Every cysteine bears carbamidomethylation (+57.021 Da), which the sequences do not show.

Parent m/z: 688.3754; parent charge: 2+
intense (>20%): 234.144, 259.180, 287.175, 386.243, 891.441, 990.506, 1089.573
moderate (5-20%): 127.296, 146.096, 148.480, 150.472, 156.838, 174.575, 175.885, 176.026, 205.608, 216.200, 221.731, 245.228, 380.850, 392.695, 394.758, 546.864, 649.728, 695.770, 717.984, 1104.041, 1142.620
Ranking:
- [Delta:H(2)C(2)]-LFVVGDLKEDSK, probability 0.25
- none of these, probability 0.75
Matched peaks:
234.14 y2+
259.18 a2+
287.18 b2+
386.24 b3+
891.44 y8+
990.51 y9+
1089.57 y10+

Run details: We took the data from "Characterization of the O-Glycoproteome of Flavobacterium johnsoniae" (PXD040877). The sample derives from Flavobacterium johnsoniae UW101. Recorded for this sample: strain: UW101; extract: SDS-PAGE gel bands, trypsin digest. Digestion protease: trypsin. The instrument was Orbitrap Fusion Lumos.